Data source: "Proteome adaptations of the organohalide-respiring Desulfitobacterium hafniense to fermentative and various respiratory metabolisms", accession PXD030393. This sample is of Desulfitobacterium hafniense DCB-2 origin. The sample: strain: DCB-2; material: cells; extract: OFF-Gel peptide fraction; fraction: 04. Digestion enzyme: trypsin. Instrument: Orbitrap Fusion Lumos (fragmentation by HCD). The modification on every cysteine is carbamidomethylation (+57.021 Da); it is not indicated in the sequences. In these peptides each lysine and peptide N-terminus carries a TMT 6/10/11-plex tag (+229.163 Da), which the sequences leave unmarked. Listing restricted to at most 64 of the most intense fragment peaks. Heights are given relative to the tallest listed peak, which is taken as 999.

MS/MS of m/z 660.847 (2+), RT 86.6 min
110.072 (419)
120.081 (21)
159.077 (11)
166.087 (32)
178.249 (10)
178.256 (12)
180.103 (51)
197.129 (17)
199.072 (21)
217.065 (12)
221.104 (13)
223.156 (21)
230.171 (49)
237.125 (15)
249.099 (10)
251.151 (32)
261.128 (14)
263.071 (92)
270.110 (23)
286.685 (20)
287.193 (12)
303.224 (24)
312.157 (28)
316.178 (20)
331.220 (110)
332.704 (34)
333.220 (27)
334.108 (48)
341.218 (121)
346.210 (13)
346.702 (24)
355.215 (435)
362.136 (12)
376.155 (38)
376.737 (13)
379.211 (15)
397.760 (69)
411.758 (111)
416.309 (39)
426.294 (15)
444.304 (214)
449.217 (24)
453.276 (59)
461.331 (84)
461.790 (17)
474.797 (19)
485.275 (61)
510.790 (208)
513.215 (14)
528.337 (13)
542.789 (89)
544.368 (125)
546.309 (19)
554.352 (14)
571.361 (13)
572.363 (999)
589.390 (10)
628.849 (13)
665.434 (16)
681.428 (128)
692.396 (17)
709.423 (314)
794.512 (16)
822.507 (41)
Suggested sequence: TLQHLM(+15.99)DAF 99%
Calculated mass: 1319.6747 Da | Cleavages seen: 8 of 8 | Taxon: Desulfitobacterium hafniense | Termini: one end was not made by the enzyme
Peak labels: b3 = 572.363, b4^2+ = 355.215, immonium H = 110.072, b4 = 709.423, b2 = 444.304, a4 = 681.428, a3 = 544.368, b5^2+ = 411.758, b1 = 331.220, internal M(+15.99)D = 263.071, b7^2+ = 542.789, b6^2+ = 485.275, intact tag = 230.171, internal M(+15.99)DA = 334.108, b5 = 822.507, a2 = 416.309, internal LM(+15.99)D = 376.155, internal HL = 251.151, y1 = 166.087, b4-NH3^2+ = 346.702, a1 = 303.224, internal HL-CO = 223.156, immonium F = 120.081, b4-NH3 = 692.396, a5 = 794.512, internal LQH = 379.211, b2-H2O = 426.294, y2 = 237.125, b3-H2O = 554.352, internal HLM(+15.99)D = 513.215, internal LM(+15.99) = 261.128, b4-H2O^2+ = 346.210, parent-CH4SO^2+ = 628.849